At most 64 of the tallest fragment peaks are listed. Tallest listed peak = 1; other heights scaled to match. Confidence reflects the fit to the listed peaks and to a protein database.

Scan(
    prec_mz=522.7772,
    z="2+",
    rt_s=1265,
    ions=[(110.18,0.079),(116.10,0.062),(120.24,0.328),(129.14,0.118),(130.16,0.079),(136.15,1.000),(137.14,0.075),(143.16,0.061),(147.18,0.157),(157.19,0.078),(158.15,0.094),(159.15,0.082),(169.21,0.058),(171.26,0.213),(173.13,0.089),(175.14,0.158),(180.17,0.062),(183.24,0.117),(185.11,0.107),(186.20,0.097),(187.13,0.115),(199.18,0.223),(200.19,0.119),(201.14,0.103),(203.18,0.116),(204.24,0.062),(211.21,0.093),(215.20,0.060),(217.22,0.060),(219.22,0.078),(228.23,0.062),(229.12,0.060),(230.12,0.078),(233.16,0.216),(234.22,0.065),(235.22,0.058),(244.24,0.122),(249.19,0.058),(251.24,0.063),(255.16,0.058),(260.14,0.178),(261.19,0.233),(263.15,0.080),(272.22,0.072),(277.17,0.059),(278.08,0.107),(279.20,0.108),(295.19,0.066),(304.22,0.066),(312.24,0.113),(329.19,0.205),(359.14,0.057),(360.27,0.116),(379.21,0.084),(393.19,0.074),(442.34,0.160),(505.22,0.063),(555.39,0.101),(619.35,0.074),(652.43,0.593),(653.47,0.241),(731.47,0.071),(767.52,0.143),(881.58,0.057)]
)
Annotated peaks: y(1) +R (175.14), y(2) +P (272.22), y(3) +G (329.19), y(4) +L (442.34), y(5) +L (555.39), y(6) +P (652.43), y(7) +D (767.52), y(8) +N (881.58), b(2) +YN (278.08), b(3) +D (393.19), y(1)-H2O (157.19), y(1)-NH3 (158.15), y(2)-NH3 (255.16), y(3)-NH3 (312.24), b(2)-H2O (260.14), b(2)-NH3 (261.19), y(6) isotope (653.47)
Candidates:
1. YNDPLLGPR	0.99
PTMs: none; Molecular formula: C47H73N13O14; Calculated mass: 1043.5400 Da; Matched intensity: 33%; Bond coverage: 8 of 8; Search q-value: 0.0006; Protein match: leucine--tRNA ligase (LOC412282, A0A7M7TFB6); Residues: 1119-1127; Protein's organism: Apis mellifera; Measured neutral mass: 1043.540 Da

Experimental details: The sample was sourced from Apis mellifera. Protein digestion was performed with trypsin. Acquisition details: instrument Orbitrap Exploris 240, fragmentation HCD. Expect fragment mass errors of up to 0.5 m/z.